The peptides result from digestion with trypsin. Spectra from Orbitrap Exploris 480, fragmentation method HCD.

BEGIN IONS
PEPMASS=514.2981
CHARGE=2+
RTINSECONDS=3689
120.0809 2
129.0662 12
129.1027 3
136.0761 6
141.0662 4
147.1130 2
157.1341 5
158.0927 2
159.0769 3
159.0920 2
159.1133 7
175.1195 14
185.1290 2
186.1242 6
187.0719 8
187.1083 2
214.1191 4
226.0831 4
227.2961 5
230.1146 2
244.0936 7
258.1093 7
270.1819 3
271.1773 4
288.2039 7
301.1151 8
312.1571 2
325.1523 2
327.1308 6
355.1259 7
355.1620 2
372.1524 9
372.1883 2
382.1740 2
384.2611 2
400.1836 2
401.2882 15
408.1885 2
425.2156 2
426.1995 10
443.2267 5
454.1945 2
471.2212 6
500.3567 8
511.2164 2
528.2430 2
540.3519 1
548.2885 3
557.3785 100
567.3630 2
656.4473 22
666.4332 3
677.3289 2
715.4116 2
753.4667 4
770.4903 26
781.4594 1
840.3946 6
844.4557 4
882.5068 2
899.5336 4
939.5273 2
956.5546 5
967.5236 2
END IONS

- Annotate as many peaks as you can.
  175.1195 y(1) +R, 288.2039 y(2) +I, 401.2882 y(3) +I, 129.0662 b(2) +AG, 258.1093 b(3) +E, 372.1524 b(4) +N, 471.2212 b(5) +V, 158.0927 y(1)-NH3, 271.1773 y(2)-NH3, 384.2611 y(3)-NH3, 355.1259 b(4)-NH3, 454.1945 b(5)-NH3, 230.1146 a(3), 443.2267 a(5), 159.0769 int GE-CO, 186.1242 int NV-CO, 187.0719 int GE, 214.1191 int NV, 226.0831 int EN-H2O, 244.0936 int EN, 301.1151 int GEN, 400.1836 int GENV

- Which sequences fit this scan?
  * AGENVRIIR, 90%

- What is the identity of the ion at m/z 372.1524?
  The identity of the m/z 372.1524 peak is b(4): the first 4 residues (AGEN), charge 1+.

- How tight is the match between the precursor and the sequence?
  Calculated m/z: 514.3040; error: -11.5 ppm.

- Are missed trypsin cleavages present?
  Missed cleavages: 1; C-terminal to R6.